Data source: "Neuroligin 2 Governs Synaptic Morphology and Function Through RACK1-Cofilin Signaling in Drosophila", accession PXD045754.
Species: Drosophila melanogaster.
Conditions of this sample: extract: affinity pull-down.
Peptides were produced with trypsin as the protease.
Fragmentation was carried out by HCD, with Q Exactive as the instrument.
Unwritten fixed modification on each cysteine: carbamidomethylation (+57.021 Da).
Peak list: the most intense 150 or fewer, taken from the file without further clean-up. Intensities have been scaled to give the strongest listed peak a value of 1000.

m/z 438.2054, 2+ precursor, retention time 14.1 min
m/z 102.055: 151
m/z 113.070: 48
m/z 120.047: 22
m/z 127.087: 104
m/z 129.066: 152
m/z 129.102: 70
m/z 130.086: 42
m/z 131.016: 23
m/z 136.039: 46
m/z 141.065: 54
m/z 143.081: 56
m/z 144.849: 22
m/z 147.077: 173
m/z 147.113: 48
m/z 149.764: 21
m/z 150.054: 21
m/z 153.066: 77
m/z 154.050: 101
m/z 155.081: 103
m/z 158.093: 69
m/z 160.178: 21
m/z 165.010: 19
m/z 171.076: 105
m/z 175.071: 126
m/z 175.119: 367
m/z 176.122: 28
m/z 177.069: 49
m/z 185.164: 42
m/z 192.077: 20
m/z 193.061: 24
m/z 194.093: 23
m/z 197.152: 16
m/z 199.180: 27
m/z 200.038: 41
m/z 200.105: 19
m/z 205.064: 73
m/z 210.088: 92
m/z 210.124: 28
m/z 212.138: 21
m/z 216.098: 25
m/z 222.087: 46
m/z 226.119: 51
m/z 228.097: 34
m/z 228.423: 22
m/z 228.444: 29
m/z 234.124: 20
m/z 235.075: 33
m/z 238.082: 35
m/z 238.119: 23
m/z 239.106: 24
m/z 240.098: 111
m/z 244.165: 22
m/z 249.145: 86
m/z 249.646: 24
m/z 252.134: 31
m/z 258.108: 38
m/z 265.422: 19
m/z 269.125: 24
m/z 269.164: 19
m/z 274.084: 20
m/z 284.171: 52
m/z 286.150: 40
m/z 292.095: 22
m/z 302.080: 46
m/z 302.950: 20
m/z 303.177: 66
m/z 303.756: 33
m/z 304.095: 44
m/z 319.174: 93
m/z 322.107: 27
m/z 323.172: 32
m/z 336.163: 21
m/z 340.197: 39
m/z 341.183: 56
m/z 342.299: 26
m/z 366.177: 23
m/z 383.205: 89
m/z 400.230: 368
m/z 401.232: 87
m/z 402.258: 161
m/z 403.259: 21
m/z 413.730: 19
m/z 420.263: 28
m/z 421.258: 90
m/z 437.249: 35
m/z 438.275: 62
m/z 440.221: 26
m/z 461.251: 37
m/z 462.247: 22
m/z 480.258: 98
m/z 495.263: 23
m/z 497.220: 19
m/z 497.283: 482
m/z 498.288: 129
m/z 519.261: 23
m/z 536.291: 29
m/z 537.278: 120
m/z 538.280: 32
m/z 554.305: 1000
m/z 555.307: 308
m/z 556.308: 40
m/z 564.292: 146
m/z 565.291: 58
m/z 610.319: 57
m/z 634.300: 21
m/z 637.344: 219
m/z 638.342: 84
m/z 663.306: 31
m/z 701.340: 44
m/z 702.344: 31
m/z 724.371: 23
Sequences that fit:
* SSM[+15.9949]GPPQR [confident]
Error: -0.5 ppm
Bonds covered: 6 of 7
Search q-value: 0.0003
Taxon: Drosophila melanogaster
Neutral mass: 874.396 Da
Peak assignments:
ion	m/z
GP-CO internal	127.087
a2	147.077
GP internal	155.081
y1-NH3	158.093
b2	175.071
y1	175.119
y1 13C	176.122
M[+15.9949]G-CO internal	177.069
M[+15.9949]G internal	205.064
PQ internal	226.119
SM[+15.9949] internal	235.075
y4 2+	249.145
y4 2+ 13C	249.646
GPP internal	252.134
b3-CH4SO	258.108
SM[+15.9949]G-H2O internal	274.084
y2-NH3	286.150
SM[+15.9949]G internal	292.095
y2	303.177
b3-H2O	304.095
b3	322.107
PPQ internal	323.172
y3-NH3	383.205
y3	400.230
y3 13C	401.232
y4-NH3	480.258
y4	497.283
y4 13C	498.288
y5-NH3	537.278
y5-NH3 13C	538.280
y5	554.305
y5 13C	555.307
y5 13C2	556.308
y6-CH4SO	637.344
y6-CH4SO 13C	638.342
y6	701.340
y6 13C	702.344
y7-CH4SO	724.371